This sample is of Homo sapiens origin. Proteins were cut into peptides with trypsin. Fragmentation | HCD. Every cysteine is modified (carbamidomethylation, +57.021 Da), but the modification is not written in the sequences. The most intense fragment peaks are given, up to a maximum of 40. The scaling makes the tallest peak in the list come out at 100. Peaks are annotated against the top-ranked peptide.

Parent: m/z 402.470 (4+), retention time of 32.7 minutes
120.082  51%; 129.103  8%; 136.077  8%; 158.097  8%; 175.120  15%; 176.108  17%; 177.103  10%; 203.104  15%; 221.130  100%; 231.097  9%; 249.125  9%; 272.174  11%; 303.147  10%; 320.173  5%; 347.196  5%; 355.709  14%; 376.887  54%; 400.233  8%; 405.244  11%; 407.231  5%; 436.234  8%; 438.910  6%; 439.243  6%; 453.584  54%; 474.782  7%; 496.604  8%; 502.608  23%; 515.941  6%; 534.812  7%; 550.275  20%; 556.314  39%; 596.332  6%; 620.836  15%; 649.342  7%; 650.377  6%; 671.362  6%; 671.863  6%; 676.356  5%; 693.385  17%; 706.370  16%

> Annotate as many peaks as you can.
Imm-F 120.082 | Imm-Y 136.077 | y1 175.120 | a2 221.130 | b2 249.125 | y2 272.174 | internal YR 320.173 | y6-17^2 347.196 | y6^2 355.709 | y9^3 376.887 | y3 400.233 | y7^2 405.244 | internal PGRQ 439.243 | y11^3 453.584 | y8-17^2 474.782 | y12^3 502.608 | y9-17^2 556.314 | y5-17 596.332 | y10-17^2 620.836 | y11-17^2 671.362 | y11-17^2 13C 671.863 | y6-17 693.385

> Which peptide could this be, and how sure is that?
TFTEYRVPGRQPR
Reliability: 99%

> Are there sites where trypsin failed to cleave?
2 missed, following R6 and R10.